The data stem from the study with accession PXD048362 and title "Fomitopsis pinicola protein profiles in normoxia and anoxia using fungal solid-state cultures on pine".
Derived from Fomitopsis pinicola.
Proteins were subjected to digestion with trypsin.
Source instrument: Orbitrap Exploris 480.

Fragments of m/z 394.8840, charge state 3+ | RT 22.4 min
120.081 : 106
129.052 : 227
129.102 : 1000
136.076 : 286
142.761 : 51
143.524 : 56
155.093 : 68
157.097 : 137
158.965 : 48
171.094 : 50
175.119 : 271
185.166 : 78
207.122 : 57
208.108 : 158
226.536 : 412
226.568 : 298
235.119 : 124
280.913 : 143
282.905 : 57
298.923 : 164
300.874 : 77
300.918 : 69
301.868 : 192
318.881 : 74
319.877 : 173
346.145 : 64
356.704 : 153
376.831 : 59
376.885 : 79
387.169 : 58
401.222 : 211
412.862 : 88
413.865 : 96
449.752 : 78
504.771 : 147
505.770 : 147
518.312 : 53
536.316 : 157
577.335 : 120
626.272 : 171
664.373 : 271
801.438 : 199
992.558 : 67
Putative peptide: GVQPHQTFLR (0.99)
Calculated monoisotopic mass: 1181.6305 Da
Mass error: -0.3 ppm
Share of listed intensity explained: 40%
Cleavages seen: 6 of 9
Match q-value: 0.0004
Measured neutral mass: 1181.630 Da
Peak annotations: 120.08: imm. F | 129.10: a2 | 157.10: b2 | 175.12: y1 | 401.22: y6^2+ | 449.75: y7^2+ | 504.77: b9^2+ | 518.31: y4-H2O | 536.32: y4 | 664.37: y5 | 801.44: y6